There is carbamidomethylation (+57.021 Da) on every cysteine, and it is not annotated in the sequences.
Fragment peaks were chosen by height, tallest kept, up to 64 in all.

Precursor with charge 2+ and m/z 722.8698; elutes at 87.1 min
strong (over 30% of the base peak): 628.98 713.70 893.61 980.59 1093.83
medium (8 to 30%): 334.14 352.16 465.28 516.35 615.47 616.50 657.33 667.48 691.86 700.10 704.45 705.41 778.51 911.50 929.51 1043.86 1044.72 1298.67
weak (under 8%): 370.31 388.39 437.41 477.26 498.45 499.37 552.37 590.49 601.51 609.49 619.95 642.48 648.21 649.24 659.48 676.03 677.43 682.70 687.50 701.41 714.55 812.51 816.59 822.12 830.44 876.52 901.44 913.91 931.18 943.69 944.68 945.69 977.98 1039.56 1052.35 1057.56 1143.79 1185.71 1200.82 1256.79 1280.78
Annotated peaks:
y3: 388.39
y4: 516.35
y5: 615.47
y6: 778.51
y7: 893.61
y8: 980.59
y9: 1093.83
y10: 1256.79
y10++: 628.98
b3: 352.16
b4: 465.28
b5: 552.37
b6: 667.48
b7: 830.44
b8: 929.51
b9: 1057.56
b10: 1185.71
b11: 1298.67
y3-H2O: 370.31
y4-H2O: 498.45
y7-NH3: 876.52
b3-H2O: 334.14
b7-H2O: 812.51
b8-H2O: 911.50
b9-H2O: 1039.56
b11-H2O: 1280.78
a4: 437.41
precursor-H2O++: 713.70
y5 iso1: 616.50
ID: TSYLSDYVQQIK
Confidence in the match: confident, 99%
Elemental formula: C65H101N15O22
Calculated mass: 1443.7246 Da
Mass error: +0.3 ppm
Backbone bonds with an ion: 10 of 11
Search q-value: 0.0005
Protein's organism: Bacillus subtilis
Observed mass: 1443.725 Da
Residues the ladder does not order: T1-S2

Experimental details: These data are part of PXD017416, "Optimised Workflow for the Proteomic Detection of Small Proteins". The sample was obtained from Bacillus subtilis subsp. subtilis str. 168. Experimental condition: strain: 168 trp+; material: cells; extract: trypsin digest; method: LTQ Orbitrap Elite, CID. Enzyme: trypsin. Fragmentation by CID. Fragment m/z values are accurate only to about 0.5.